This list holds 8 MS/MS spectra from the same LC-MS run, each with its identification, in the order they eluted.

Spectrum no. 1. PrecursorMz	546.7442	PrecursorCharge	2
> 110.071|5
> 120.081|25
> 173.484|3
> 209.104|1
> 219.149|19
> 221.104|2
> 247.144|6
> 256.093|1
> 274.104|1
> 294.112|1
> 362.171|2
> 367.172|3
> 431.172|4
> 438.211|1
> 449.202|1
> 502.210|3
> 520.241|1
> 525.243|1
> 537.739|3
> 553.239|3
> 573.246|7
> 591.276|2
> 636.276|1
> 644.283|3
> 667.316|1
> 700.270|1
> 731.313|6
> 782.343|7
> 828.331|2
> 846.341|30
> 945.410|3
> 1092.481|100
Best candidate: FVDSAAAHM(ox)GA
P(correct): 99%
Other candidates: none
Observed mass: 1091.474 Da
Fragment assignments: 110.071 is Imm-H; 120.081 is Imm-F; 209.104 is internal AH; 219.149 is a2; 247.144 is b2; 256.093 is internal DSA-H2O; 274.104 is internal DSA; 294.112 is y3; 362.171 is b3; 367.172 is y4-CH4SO; 431.172 is y4; 438.211 is y5-CH4SO; 449.202 is b4; 502.210 is y5; 520.241 is b5; 537.739 is precursor-H2O++; 573.246 is y6; 591.276 is b6; 644.283 is y7; 667.316 is y8-CH4SO; 731.313 is y8; 782.343 is y9-CH4SO; 828.331 is y9-H2O; 846.341 is y9; 945.410 is y10; 1092.481 is precursor

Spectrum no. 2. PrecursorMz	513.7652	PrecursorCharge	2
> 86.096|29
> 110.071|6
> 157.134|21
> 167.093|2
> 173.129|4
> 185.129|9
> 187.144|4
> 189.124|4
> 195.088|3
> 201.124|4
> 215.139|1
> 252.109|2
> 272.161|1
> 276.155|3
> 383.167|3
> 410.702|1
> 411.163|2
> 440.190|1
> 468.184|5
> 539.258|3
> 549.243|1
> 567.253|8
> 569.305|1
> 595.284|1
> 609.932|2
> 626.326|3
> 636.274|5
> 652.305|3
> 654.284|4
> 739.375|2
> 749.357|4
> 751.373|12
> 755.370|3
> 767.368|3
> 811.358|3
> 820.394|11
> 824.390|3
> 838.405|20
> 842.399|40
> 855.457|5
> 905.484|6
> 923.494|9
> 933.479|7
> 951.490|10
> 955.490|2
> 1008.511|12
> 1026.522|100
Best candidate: ALSEGHGVSLG
P(correct): 99%
Other candidates: none
Observed mass: 1025.516 Da
Fragment assignments: 86.096 is Imm-L/I; 110.071 is Imm-H; 157.134 is a2; 167.093 is internal GH-CO; 173.129 is internal LS-CO; 185.129 is b2; 189.124 is y2; 195.088 is internal GH; 201.124 is internal LS; 252.109 is internal GHG; 272.161 is b3; 276.155 is y3; 410.702 is b9-H2O++; 411.163 is internal SEGH; 569.305 is y6; 595.284 is b6; 626.326 is y7; 652.305 is b7; 751.373 is b8; 755.370 is y8; 820.394 is b9-H2O; 824.390 is y9-H2O; 838.405 is b9; 842.399 is y9; 923.494 is a10; 933.479 is b10-H2O; 951.490 is b10; 955.490 is y10; 1026.522 is precursor

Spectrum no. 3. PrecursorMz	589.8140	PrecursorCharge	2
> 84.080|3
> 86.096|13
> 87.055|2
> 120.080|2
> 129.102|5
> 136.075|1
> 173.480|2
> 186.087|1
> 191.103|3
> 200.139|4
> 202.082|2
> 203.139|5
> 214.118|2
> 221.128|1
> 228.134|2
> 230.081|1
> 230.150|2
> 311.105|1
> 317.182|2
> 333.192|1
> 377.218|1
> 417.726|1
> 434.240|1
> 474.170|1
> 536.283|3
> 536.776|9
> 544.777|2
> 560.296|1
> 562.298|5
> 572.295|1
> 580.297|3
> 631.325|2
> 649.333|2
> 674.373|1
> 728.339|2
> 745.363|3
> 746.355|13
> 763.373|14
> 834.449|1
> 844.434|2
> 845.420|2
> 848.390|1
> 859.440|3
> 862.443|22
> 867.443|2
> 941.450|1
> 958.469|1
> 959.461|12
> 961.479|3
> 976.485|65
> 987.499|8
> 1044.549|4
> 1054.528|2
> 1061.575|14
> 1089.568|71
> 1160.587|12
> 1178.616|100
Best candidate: KTFGQSNVNIA
P(correct): 99%
Other candidates: none
Observed mass: 1177.613 Da
Fragment assignments: 84.080 is Imm-K-NH3; 86.096 is Imm-L/I; 87.055 is Imm-N; 120.080 is Imm-F; 186.087 is internal GQ; 200.139 is internal NI-CO; 202.082 is internal SN; 203.139 is y2; 214.118 is internal NV; 228.134 is internal NI; 230.150 is b2; 317.182 is y3; 377.218 is b3; 434.240 is b4; 536.283 is b10-H2O++; 536.776 is b10-NH3++; 562.298 is b5; 631.325 is b6-H2O; 649.333 is b6; 745.363 is b7-H2O; 763.373 is b7; 834.449 is a8; 844.434 is b8-H2O; 845.420 is b8-NH3; 862.443 is b8; 958.469 is b9-H2O; 959.461 is b9-NH3; 976.485 is b9; 1061.575 is a10; 1089.568 is b10; 1178.616 is precursor

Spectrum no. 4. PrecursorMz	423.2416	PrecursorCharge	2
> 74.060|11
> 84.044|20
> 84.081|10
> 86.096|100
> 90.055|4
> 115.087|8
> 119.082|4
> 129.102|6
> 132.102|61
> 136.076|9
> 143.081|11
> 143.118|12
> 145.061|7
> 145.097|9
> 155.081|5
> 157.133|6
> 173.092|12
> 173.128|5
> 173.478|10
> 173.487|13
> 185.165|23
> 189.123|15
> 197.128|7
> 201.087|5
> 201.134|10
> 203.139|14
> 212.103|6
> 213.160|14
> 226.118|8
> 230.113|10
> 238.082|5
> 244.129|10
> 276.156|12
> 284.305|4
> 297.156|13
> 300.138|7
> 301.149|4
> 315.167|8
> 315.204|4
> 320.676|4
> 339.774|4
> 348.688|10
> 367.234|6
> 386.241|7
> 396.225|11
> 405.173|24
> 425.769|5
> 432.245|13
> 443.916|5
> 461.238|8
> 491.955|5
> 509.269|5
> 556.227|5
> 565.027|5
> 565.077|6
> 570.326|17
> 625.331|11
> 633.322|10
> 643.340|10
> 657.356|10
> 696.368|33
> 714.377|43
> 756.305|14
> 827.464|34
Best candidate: VLTAGQSGL
P(correct): 90%
Other candidates: none
Observed mass: 844.469 Da
Fragment assignments: 74.060 is Imm-T; 84.044 is Imm-Q-NH3; 86.096 is Imm-L/I; 132.102 is y1; 145.061 is internal SG; 145.097 is internal TA-CO; 155.081 is internal TA-H2O; 173.092 is internal TA; 185.165 is a2; 189.123 is y2; 212.103 is internal TAG-H2O; 213.160 is b2; 230.113 is internal TAG; 276.156 is y3; 367.234 is b4-H2O; 461.238 is y5; 570.326 is b6; 633.322 is y7; 657.356 is b7; 696.368 is b8-H2O; 714.377 is b8

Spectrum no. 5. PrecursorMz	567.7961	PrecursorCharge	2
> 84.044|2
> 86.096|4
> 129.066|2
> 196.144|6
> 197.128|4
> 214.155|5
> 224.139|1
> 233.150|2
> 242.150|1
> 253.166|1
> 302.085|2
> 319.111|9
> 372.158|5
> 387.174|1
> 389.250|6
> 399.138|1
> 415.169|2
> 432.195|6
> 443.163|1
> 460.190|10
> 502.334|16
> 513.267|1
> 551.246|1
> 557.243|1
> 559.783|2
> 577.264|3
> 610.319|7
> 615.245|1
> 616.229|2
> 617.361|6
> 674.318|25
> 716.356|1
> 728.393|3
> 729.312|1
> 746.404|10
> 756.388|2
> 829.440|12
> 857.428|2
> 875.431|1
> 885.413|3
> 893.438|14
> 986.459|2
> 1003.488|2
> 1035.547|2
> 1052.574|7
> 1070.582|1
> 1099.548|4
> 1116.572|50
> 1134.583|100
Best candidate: QIM(ox)EDLRTL
P(correct): 99%
Other candidates: none
Observed mass: 1133.578 Da
Fragment assignments: 84.044 is Imm-E-H2O; 86.096 is Imm-L/I; 214.155 is a2; 224.139 is b2-H2O; 233.150 is y2; 242.150 is b2; 372.158 is b3-NH3; 389.250 is y3; 502.334 is y4; 615.245 is b5-H2O; 616.229 is b5-NH3; 617.361 is y5; 728.393 is y6-H2O; 729.312 is b6-NH3; 746.404 is y6; 829.440 is y7-CH4SO; 875.431 is y7-H2O; 885.413 is b7-NH3; 893.438 is y7; 986.459 is b8-NH3; 1003.488 is b8; 1134.583 is precursor

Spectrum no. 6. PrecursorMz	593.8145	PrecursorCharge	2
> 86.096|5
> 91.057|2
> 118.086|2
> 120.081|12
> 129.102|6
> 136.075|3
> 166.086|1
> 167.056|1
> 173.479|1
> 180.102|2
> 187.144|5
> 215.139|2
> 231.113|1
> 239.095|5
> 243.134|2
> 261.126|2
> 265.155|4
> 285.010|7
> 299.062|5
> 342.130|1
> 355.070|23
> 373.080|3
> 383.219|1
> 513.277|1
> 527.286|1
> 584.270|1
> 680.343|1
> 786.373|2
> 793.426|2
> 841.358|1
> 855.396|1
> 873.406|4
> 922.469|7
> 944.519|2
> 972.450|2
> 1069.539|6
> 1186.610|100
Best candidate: LM(ox)KQYIEFV
P(correct): 99%
Other candidates: none
Observed mass: 1185.614 Da
Fragment assignments: 86.096 is Imm-L/I; 118.086 is y1; 120.081 is Imm-F; 136.075 is Imm-Y; 261.126 is b2; 265.155 is y2; 680.343 is b5; 793.426 is b6; 922.469 is b7; 1069.539 is b8; 1186.610 is precursor

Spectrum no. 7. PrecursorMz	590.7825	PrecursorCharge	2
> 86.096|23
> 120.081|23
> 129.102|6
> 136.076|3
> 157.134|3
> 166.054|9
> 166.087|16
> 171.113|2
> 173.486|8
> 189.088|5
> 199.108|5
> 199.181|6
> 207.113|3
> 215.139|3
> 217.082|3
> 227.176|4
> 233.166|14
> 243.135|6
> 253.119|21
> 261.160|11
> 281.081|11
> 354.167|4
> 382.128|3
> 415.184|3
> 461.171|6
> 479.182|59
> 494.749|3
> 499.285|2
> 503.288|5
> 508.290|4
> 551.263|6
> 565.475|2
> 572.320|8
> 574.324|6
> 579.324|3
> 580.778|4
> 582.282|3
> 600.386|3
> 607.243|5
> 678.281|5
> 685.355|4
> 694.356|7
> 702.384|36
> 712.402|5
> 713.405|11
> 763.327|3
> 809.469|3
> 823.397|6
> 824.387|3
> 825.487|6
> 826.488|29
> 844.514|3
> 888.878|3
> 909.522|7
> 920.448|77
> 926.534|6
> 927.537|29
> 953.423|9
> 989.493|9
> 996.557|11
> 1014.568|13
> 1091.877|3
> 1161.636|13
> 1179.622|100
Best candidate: FLLEAQPTDM(ox)
P(correct): 99%
Other candidates: none
Observed mass: 1179.550 Da
Fragment assignments: 86.096 is Imm-L/I; 120.081 is Imm-F; 166.054 is y1; 217.082 is y2-CH4SO; 233.166 is a2; 261.160 is b2; 281.081 is y2; 382.128 is y3; 415.184 is y4-CH4SO; 461.171 is y4-H2O; 479.182 is y4; 503.288 is b4; 574.324 is b5; 607.243 is y5; 678.281 is y6; 685.355 is b6-NH3; 702.384 is b6
Another precursor seems to contribute: KLLDNGALTSF (2+), giving 166.087 is y1; 253.119 is y2; 354.167 is y3; 712.402 is b7; 825.487 is b8; 926.534 is b9

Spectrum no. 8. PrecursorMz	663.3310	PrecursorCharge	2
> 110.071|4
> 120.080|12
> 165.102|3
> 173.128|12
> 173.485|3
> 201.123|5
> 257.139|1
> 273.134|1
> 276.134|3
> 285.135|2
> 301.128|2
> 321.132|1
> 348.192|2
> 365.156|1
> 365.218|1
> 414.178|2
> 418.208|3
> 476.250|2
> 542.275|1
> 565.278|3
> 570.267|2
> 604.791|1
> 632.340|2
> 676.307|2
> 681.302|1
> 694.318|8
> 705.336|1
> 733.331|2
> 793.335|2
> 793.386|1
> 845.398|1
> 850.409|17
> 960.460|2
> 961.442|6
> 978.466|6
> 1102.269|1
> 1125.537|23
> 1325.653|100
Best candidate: SLFQGVEFHYV
P(correct): 99%
Other candidates: none
Observed mass: 1324.647 Da
Fragment assignments: 110.071 is Imm-H; 120.080 is Imm-F; 173.128 is a2; 201.123 is b2; 257.139 is internal FH-CO; 273.134 is internal HY-CO; 276.134 is internal FQ; 285.135 is internal FH; 301.128 is internal HY; 348.192 is b3; 414.178 is internal EFH; 418.208 is y3; 476.250 is b4; 565.278 is y4; 604.791 is b10++; 632.340 is b6; 676.307 is y5-H2O; 694.318 is y5; 793.386 is y6; 850.409 is y7; 960.460 is y8-H2O; 961.442 is y8-NH3; 978.466 is y8; 1125.537 is y9; 1325.653 is precursor

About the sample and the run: The sample derives from Homo sapiens. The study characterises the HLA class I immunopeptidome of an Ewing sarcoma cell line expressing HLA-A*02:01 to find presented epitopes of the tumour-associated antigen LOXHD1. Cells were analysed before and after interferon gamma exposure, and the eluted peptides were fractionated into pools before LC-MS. Protease: none. For these measurements the instrument was Orbitrap Fusion.